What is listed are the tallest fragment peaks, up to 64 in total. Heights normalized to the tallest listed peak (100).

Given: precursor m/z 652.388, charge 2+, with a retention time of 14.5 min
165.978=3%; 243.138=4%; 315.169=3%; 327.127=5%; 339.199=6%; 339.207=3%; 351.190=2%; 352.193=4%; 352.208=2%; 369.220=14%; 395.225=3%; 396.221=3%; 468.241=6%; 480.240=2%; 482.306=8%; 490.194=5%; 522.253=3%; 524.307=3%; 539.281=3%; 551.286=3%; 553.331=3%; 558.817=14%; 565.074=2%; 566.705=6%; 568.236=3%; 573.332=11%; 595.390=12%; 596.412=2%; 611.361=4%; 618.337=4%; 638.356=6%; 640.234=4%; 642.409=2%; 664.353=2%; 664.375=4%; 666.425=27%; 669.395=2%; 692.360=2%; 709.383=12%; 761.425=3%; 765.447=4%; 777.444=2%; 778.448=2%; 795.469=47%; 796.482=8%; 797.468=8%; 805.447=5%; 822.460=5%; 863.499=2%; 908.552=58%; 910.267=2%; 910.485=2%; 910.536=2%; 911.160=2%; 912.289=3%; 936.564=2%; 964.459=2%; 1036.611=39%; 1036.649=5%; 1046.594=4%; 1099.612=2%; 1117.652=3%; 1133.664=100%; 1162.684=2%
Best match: [+57.0215]-LPQLEALLPPR, high
Modifications: carbamidomethylation on the N-terminus | Chemical formula: C60H102N16O16 | Calculated monoisotopic mass: 1302.7660 Da | Matched intensity: 70% | Organism: Mus musculus | Precursor neutral mass: 1302.761 Da | Residues whose order the peaks leave open: P9-R11
Labelled peaks: 369.220 [y3], 482.306 [y4], 595.390 [y5], 666.425 [y6], 795.469 [y7], 908.552 [y8], 1036.611 [y9], 1133.664 [y10], 396.221 [b3], 709.383 [b6], 822.460 [b7], 352.193 [y3-NH3], 778.448 [y7-NH3], 558.817 [y10-NH3++], 692.360 [b6-NH3], 805.447 [b7-NH3], 339.199 [PQL internal], 468.241 [PQLE internal], 539.281 [PQLEA internal]

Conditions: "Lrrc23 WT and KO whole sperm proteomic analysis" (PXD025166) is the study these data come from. The sample comes from Mus musculus. Protein digestion was performed with trypsin. Measured on timsTOF Pro.